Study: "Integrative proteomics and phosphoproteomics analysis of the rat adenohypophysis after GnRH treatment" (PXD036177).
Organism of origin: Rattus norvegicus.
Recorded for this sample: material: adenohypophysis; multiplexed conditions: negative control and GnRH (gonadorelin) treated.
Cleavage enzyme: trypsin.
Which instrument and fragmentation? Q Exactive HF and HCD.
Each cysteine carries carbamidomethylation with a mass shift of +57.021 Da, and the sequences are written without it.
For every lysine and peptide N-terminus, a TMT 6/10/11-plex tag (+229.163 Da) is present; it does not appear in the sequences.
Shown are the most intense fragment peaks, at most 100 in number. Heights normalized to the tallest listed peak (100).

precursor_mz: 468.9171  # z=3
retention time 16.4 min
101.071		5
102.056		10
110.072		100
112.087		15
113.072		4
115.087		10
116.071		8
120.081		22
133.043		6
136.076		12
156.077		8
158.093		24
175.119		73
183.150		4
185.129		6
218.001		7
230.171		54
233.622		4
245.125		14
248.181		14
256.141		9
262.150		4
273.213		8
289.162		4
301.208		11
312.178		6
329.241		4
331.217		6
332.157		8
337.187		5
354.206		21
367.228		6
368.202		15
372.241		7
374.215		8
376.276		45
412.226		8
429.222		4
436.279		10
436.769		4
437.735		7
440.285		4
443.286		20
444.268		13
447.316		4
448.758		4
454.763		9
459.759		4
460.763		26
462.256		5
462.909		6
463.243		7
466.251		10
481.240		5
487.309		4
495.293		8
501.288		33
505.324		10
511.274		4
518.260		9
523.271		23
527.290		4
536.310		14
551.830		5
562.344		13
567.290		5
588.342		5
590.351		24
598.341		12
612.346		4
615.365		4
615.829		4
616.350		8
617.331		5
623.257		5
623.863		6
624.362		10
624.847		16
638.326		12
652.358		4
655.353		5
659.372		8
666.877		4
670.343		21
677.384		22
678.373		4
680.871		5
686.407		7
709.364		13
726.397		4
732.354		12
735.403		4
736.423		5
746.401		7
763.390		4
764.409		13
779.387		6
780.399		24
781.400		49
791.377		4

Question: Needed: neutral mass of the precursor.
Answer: 1403.729 Da, where the mass equals 3 times (m/z − 1.00728).

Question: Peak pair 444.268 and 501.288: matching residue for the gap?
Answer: Gap of 57.020 observed, consistent with residue mass 57.021 for glycine (G).

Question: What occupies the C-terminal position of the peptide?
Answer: R = arginine.

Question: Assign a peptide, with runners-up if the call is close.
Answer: VDGPHFGPHGR
Reliability: 98%

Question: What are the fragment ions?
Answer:
* 175.119 = y1
* 466.251 = y4
* 523.271 = y5
* 670.343 = y6
* 481.240 = y9++
* 329.241 = b1
* 444.268 = b2
* 501.288 = b3
* 598.341 = b4
* 735.403 = b5
* 368.202 = b5++
* 158.093 = y1-NH3
* 462.909 = parent-H2O+++
* 463.243 = parent-NH3+++
* 110.072 = imm. H
* 112.087 = imm. R-NH3
* 120.081 = imm. F
* 230.171 = tag ion

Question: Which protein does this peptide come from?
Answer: Otoferlin (Otof, Q9ERC5), residues 1621 to 1631 (not unique: other genes encoding it, 1).

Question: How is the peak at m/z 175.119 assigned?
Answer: m/z: 175.119 | Ion: y1 | Description: the last residue (R), charge 1+